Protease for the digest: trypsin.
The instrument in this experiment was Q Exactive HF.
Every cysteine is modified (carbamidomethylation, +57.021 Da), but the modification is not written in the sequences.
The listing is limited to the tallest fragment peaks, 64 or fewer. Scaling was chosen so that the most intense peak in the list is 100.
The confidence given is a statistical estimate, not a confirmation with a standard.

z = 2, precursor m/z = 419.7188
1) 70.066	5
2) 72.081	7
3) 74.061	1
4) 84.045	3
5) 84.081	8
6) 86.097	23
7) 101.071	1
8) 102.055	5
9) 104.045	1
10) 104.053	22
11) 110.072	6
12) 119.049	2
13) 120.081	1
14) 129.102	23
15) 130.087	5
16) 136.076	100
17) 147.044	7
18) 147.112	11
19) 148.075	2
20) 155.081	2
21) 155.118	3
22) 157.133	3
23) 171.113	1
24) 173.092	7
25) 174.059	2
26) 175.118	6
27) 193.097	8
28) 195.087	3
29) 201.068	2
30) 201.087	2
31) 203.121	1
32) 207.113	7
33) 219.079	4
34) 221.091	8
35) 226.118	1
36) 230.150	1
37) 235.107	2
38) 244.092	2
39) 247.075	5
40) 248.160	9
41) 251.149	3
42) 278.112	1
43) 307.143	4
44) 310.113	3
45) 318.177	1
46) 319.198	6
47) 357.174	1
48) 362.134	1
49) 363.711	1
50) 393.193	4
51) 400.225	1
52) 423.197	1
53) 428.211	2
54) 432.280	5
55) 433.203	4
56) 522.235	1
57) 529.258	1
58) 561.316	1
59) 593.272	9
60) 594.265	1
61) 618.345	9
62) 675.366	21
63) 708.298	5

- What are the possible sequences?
  YGGELATK 99%

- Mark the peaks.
  136.08 imm. Y, 86.10 imm. L/I, 129.10 y1-H2O, 675.37 y7, 147.11 y1, 248.16 y2, 618.35 y6, 84.08 imm. K-NH3, 221.09 b2, 193.10 a2, 173.09 internal AT, 319.20 y3, 102.06 imm. E, 432.28 y4, 130.09 y1-NH3, 84.05 imm. E-H2O, 155.08 internal AT-H2O, 244.09 internal GGE, 74.06 imm. T, 357.17 internal GGEL, 230.15 y2-H2O, 278.11 b3
Likely co-fragmented peptide: MDAESMR/2 at m/z 420.17, with 175.12 y1, 247.08 b2, 393.19 y3, 522.24 y4, 593.27 y5, 708.30 y6